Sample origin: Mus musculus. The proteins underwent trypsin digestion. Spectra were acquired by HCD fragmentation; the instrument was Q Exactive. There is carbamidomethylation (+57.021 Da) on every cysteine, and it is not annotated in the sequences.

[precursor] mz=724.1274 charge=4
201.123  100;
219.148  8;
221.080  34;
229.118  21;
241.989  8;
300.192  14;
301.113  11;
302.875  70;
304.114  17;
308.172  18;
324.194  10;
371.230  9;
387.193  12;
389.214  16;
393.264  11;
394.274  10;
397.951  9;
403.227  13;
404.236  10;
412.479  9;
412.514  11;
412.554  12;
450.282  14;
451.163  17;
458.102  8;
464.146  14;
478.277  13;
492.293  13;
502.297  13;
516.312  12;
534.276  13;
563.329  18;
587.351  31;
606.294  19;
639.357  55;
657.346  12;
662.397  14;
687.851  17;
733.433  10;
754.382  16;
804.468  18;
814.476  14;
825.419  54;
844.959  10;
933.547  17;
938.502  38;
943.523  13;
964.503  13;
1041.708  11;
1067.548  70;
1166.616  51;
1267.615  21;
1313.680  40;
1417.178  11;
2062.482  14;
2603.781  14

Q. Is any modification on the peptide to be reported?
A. No, none to report.

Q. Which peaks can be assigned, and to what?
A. 389.214 (y3); 502.297 (y4); 639.357 (y5); 754.382 (y6); 825.419 (y7); 938.502 (y8); 1067.548 (y9); 534.276 (y9^2); 1166.616 (y10); 1313.680 (y11); 657.346 (y11^2); 201.123 (b2); 300.192 (b3); 371.230 (b4); 933.547 (b10); 229.118 (int(DL)); 304.114 (int(STD)); 308.172 (int(LGH)); 464.146 (int(CSTD))

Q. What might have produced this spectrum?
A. TVVALGHLAAACSTDLFVELADHLVDR - 99%

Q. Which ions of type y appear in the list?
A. y3, y4, y5, y6, y7, y8, y9, y10 and y11.